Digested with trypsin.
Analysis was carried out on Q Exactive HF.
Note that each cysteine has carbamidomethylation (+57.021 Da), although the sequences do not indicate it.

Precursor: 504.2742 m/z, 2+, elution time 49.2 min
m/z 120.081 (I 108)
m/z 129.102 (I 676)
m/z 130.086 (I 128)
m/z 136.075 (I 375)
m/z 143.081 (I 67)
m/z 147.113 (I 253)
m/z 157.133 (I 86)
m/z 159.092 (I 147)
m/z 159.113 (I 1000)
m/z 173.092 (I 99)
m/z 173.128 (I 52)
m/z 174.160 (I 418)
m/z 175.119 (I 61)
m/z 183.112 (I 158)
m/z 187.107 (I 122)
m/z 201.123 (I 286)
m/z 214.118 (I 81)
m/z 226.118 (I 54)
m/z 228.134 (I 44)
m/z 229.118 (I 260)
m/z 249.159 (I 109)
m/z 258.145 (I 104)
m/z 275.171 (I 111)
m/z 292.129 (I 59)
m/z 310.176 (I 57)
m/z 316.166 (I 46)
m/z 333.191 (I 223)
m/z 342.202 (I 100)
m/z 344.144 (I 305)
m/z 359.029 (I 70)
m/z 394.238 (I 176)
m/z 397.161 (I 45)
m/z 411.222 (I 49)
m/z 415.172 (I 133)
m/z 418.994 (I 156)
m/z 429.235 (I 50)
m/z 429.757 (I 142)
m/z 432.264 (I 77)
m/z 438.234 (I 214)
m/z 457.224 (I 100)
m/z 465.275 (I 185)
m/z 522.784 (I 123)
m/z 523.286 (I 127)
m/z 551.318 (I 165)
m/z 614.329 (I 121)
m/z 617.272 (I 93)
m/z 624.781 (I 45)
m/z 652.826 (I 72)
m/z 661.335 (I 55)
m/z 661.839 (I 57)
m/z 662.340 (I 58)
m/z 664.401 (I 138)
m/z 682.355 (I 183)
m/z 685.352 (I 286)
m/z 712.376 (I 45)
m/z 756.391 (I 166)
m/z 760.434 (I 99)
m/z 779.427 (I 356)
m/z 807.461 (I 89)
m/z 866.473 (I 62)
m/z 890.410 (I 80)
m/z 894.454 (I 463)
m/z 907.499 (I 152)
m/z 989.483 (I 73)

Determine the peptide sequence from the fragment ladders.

Precursor neutral mass is 1006.534 Da (m/z 504.2742, charge state 2+).

y-ion ladder, read starting at the C-terminus, from H2O plus a proton (19.018):
y1 147.113: +128.095 = K
y2 275.171: +128.058 = Q
y3 438.234: +163.063 = Y
y4 551.318: +113.084 = L/I
y5 664.401: +113.083 = L/I
y6 779.427: +115.026 = D
y7 894.454: +115.027 = D
The last y ion falls 113.09 short of MH+, which corresponds to L/I

b ions read from the N-terminal end; the starting point is a proton (1.007):
b2 229.118: +228.111 = possibly D + L/I, or E + V, or M + P
b3 344.144: +115.026 = D
b4 457.224: +113.080 = L/I

The spectrum matches LDDLLYQK, whose calculated mass is 1006.534 Da. These steps cannot tell L from I.

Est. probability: 0.99
Labelled peaks:
y1-18	129.102
y1-17	130.086
imm. Y	136.075
y1	147.113
a2	201.123
b2	229.118
y2-17	258.145
y2	275.171
int DLL	342.202
b3	344.144
a4	429.235
y3	438.234
b4	457.224
y4	551.318
y5	664.401
y6	779.427
y7	894.454